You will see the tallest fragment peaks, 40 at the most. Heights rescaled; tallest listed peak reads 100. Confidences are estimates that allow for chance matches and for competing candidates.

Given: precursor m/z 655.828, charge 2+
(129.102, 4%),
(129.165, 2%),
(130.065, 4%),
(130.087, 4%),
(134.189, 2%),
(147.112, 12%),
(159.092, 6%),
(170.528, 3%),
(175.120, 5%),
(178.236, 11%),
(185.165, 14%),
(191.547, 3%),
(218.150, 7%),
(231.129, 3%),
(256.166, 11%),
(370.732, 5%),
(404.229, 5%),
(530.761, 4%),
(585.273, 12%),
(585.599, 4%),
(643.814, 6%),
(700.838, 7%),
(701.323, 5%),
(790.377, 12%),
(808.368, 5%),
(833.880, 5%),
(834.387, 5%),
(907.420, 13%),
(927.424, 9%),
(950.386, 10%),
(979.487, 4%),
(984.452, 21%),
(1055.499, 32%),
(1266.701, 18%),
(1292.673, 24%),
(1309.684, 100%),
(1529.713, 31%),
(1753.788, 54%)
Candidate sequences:
* AAIAGHDGN(deam)VWAK (0.95)
Chemical formula: C58H87N17O18 | Theoretical neutral mass: 1309.6415 Da | Share of listed intensity explained: 29% | Cleavages seen: 8 of 12 | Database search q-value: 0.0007 | Neutral mass: 1309.641 Da
Fragment matches: y10 (1055.499); y9 (984.452); b10 (907.420); y7 (790.377); y1 (147.112); b3 (256.166); y8 (927.424); y2 (218.150); imm. W (159.092); y3 (404.229); b9 (808.368); y1-H2O (129.102); y1-NH3 (130.087)

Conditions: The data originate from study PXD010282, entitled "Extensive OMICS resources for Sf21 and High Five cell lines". The study's record names Spodoptera frugiperda and Trichoplusia ni. The sample: strain: High Five; material: cells; extract: tryptic peptides, high pH reversed-phase prefractionated; method: MaxQuant Andromeda peak list, HCD FTMS. Digestion was done with trypsin. Fragment m/z values are singly charged equivalents where a charge could be assigned, and as recorded otherwise.